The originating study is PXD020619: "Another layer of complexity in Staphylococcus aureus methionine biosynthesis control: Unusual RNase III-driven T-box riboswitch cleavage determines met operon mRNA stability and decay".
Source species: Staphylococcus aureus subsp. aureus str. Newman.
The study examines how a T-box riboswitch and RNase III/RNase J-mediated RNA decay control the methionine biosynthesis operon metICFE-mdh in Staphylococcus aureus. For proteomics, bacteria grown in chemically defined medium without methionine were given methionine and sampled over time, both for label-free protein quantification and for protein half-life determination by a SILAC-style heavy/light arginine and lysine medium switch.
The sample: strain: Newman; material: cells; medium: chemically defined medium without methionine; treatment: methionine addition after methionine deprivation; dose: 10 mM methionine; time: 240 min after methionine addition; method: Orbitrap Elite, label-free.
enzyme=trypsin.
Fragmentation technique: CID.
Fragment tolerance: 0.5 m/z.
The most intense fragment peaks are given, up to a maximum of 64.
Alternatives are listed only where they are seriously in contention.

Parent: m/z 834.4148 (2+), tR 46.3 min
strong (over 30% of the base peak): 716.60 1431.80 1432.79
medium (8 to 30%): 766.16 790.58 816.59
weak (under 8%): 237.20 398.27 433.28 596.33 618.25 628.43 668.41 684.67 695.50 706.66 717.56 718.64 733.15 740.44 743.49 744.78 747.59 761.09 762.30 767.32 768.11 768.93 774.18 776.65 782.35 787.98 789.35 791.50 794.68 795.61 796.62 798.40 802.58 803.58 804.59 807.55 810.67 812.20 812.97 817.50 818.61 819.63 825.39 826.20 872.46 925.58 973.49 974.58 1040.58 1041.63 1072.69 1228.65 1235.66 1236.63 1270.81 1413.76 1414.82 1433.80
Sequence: HVPVYVTEDMVGH[Carbamidomethyl]K
Estimated confidence: about even
Could also be: HVPVYVTEDM[Carbamidomethyl]VGHK (less likely)
The site of the modification is ambiguous.
Measured neutral mass: 1666.815 Da
Fragment annotation for the first candidate:
mz,ion
237.20,b2
398.27,y3
628.43,y5
695.50,b6
716.60,y12^2+
766.16,y13^2+
825.39,prec-H2O^2+
872.46,y7
925.58,b8
973.49,y8
974.58,y8 M+1
1040.58,b9
1041.63,b9 M+1
1235.66,y10
1236.63,y10 M+1
1270.81,b11
1413.76,y12-H2O
1431.80,y12
1432.79,y12 M+1